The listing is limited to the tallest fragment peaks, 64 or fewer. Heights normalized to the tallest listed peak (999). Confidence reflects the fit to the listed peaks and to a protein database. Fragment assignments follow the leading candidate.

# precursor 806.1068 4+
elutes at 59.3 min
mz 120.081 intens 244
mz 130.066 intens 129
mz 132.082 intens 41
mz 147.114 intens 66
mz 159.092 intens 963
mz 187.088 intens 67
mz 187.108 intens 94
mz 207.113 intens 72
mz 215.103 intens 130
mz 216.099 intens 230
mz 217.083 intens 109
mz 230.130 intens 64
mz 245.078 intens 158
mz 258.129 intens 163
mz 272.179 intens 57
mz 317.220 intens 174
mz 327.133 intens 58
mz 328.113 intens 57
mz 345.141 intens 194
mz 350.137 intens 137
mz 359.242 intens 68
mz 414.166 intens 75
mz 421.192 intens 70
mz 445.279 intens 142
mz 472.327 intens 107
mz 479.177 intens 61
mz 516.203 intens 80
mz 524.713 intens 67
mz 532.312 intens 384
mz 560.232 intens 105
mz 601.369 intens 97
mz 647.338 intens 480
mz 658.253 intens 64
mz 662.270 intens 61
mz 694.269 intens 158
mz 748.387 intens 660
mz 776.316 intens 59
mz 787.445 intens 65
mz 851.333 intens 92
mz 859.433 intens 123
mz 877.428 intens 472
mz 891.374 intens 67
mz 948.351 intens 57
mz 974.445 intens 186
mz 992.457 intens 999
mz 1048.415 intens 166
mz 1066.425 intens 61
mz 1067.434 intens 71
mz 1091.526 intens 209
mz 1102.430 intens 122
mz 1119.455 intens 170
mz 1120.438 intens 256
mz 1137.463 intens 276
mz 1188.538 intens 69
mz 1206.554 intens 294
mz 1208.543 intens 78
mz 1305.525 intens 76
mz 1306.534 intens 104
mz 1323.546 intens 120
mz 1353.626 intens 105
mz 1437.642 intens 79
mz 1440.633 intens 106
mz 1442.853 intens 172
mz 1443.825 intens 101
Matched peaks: y1 +K = 147.114, y3 +GL = 317.220, y5 +GA = 445.279, y6 +S = 532.312, y7 +D = 647.338, y8 +T = 748.387, y9 +E = 877.428, y10 +D = 992.457, y11 +V = 1091.526, y12 +D = 1206.554, y13 +F = 1353.626, b3 +WAY = 421.192, b7 = 851.333, b10 +GGT = 1066.425, b11 +A = 1137.463, b12 +W = 1323.546, y10-H2O = 974.445, y12-H2O = 1188.538, b9-NH3 = 948.351, b10-H2O = 1048.415, b11-H2O = 1119.455, b11-NH3 = 1120.438, b12-H2O = 1305.525, a2 = 230.130, internal-DV-CO = 187.108, internal-DV = 215.103, internal-SQ = 216.099, internal-ES = 217.083, internal-DE = 245.078, internal-SQE-H2O = 327.133, internal-SQE = 345.141, internal-SFD = 350.137, internal-ESFD = 479.177, F immonium = 120.081, W immonium = 159.092, b10 iso1 = 1067.434, b12-H2O iso1 = 1306.534
Best match: WAYNNSDGGTAWISQESFDVDETDSGAGLK picked at isotope +1
Match probability: 90%
Modified residues: none | Elemental formula: C139H198N36O53 | Calculated mass: 3219.3905 Da | Share of listed intensity explained: 77% | Protein: DNA fragmentation factor subunit alpha (DFFA, O00273) | Location: 94-123 | Order not shown by the fragments: W1-Y3, N4-D7, G8-T10, I13-S17, G26-A27, G28-L29

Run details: The sample derives from Homo sapiens. Cleavage enzyme: trypsin. Precursors were fragmented using HCD.